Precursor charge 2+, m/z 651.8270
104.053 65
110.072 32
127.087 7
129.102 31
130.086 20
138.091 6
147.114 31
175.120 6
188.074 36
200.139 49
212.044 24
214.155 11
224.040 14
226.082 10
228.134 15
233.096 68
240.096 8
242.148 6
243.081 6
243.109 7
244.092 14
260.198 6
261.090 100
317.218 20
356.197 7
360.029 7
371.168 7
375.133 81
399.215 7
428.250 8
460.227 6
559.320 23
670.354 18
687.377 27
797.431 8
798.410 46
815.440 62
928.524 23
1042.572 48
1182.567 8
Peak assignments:
- 261.090: b2
- 375.133: b3
- 233.096: a2
- 104.053: imm. M
- 815.440: y7
- 200.139: internal NI-CO
- 1042.572: y9
- 798.410: y7-NH3
- 147.114: y1
- 129.102: y1-H2O
- 687.377: y6
- 928.524: y8
- 559.320: y5
- 130.086: y1-NH3
- 317.218: y3
- 670.354: y6-NH3
- 228.134: internal NI
- 244.092: internal EN
- 214.155: internal IQ-CO
- 226.082: internal EN-H2O
- 428.250: y4-NH3
- 243.109: internal QN
- 371.168: internal QQN
- 260.198: y2
- 242.148: internal IQ
- 243.081: b2-H2O
Possible identities:
1) MENIQQNQGLK	confident, 99%
Molecular formula: C53H91N17O19S | Theoretical neutral mass: 1301.6398 Da | Mass error: -0.3 ppm | Bond coverage: 8 of 10 | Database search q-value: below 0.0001 | Measured neutral mass: 1301.639 Da

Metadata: organism=Bacillus subtilis subsp. subtilis str. 168. Sample conditions: strain: 168. Cleaved with trypsin. Data were collected on Q Exactive.